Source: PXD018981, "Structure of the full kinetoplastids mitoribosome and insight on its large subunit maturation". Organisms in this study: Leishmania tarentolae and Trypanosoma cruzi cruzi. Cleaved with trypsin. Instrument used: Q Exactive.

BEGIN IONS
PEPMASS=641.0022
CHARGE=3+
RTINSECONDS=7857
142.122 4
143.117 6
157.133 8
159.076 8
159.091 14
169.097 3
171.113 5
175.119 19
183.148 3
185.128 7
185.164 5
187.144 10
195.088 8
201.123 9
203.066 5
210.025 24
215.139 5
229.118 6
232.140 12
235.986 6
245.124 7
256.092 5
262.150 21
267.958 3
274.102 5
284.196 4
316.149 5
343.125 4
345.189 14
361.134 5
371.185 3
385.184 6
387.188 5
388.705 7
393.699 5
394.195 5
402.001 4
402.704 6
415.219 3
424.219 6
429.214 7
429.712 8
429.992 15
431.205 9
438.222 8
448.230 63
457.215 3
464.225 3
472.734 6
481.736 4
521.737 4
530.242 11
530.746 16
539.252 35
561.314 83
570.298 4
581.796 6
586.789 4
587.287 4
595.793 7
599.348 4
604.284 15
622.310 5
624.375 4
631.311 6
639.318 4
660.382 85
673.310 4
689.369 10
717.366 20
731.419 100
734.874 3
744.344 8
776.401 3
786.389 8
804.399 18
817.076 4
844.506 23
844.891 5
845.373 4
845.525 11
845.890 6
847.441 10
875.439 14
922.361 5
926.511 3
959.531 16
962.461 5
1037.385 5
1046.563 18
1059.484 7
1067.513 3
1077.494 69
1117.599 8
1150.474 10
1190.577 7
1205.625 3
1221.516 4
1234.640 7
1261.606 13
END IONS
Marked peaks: 175.119 (y1 +R); 262.150 (y2 +S); 448.230 (y3 +W); 561.314 (y4 +L); 660.382 (y5 +V); 731.419 (y6 +A); 844.506 (y7 +L); 959.531 (y8 +D); 1046.563 (y9 +S); 1117.599 (y10 +A); 604.284 (b5); 717.366 (b6 +L); 804.399 (b7 +S); 402.704 (b7^2); 875.439 (b8 +A); 438.222 (b8^2); 962.461 (b9 +S); 481.736 (b9^2); 1077.494 (b10 +D); 539.252 (b10^2); 1190.577 (b11 +L); 595.793 (b11^2); 1261.606 (b12 +A); 631.311 (b12^2); 245.124 (y2-17); 431.205 (y3-17); 786.389 (b7-18); 393.699 (b7-18^2); 429.214 (b8-18^2); 429.712 (b8-17^2); 472.734 (b9-18^2); 1059.484 (b10-18); 530.242 (b10-18^2); 586.789 (b11-18^2); 622.310 (b12-18^2); 689.369 (a6); 776.401 (a7); 847.441 (a8); 143.117 (internal AV-28); 157.133 (internal LA-28); 159.076 (internal SA); 171.113 (internal AV); 185.128 (internal LA); 201.123 (internal LS); 203.066 (internal SD); 229.118 (internal DL); 256.092 (internal ASD-18); 274.102 (internal ASD); 284.196 (internal LAV); 316.149 (internal SDL); 361.134 (internal SASD); 387.188 (internal ASDL); 457.215 (internal GREN); 159.091 (W immonium); 587.287 (b11-18^2 13C)
Best hit: FGRENLSASDLAVLWSR
P(correct): 99%
Mods: none
Molecular formula: C85H133N25O26
Monoisotopic mass: 1919.9854 Da
Explained intensity: 75%
Measured neutral mass: 1919.985 Da